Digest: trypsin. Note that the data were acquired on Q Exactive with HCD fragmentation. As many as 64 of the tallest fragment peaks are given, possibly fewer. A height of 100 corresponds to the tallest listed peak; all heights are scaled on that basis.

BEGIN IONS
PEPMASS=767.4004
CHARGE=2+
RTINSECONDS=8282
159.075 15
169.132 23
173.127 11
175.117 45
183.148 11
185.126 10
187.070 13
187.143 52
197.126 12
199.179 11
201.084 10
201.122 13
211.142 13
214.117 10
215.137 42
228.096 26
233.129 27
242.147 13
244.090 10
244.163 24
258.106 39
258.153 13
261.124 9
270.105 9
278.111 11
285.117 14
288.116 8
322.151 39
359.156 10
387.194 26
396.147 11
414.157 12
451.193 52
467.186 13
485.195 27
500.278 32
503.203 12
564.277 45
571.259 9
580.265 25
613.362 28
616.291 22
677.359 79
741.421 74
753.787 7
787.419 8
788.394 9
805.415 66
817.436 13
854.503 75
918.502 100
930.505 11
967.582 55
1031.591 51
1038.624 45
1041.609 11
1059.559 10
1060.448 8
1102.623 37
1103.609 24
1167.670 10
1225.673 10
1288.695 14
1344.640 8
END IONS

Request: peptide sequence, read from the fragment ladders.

The uncharged mass of the precursor at m/z 767.4004 (2+) is 1532.786 Da.

y ladder (C-terminus first), start = water + proton (19.018):
y1 175.117: +156.099 = R
y2 322.151: +147.034 = M(+15.99)
y3 451.193: +129.042 = E
y4 564.277: +113.084 = L/I
y5 677.359: +113.082 = L/I
y6 805.415: +128.056 = Q
y7 918.502: +113.087 = L/I
y8 1031.591: +113.089 = L/I
y9 1102.623: +71.032 = A
y ion 1288.695: +186.072 = tentatively W, or A + D, or E + G, order unknown
From the final y ion to the whole peptide (MH+): 245.10 = tentatively M + N, order unknown

Reading the b ions from the N-terminus, with a proton (1.007) as the start:
b ion 503.203: +502.196 = a gap, not read here
b ion 616.291: +113.088 = L/I

From these steps alone: [gap 245.10][gap 186.072]ALLQLLEM[Oxidation]R. Read L as L or I.

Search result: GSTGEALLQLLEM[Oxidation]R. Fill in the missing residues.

GST accounts for the 245.10 gap (calc. 245.101).
GE accounts for the 186.072 gap (calc. 186.064).
Peptide mass: 1532.787 Da (calculated).

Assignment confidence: 0.99
What each peak is:
| m/z | ion |
|---|---|
| 159.08 | int TG |
| 175.12 | y1 |
| 185.13 | int AL |
| 187.07 | int GE |
| 201.08 | int EA |
| 228.10 | b3-18 |
| 242.15 | int LQ |
| 258.11 | int GEA |
| 258.15 | y2-64 |
| 270.11 | int TGE-18 |
| 285.12 | b4-18 |
| 288.12 | int TGE |
| 322.15 | y2 |
| 359.16 | int TGEA |
| 387.19 | y3-64 |
| 414.16 | b5-18 |
| 451.19 | y3 |
| 485.20 | b6-18 |
| 500.28 | y4-64 |
| 503.20 | b6 |
| 564.28 | y4 |
| 613.36 | y5-64 |
| 616.29 | b7 |
| 677.36 | y5 |
| 741.42 | y6-64 |
| 787.42 | y6-18 |
| 788.39 | y6-17 |
| 805.42 | y6 |
| 854.50 | y7-64 |
| 918.50 | y7 |
| 967.58 | y8-64 |
| 1031.59 | y8 |
| 1038.62 | y9-64 |
| 1102.62 | y9 |
| 1167.67 | y10-64 |
| 1288.70 | y11 |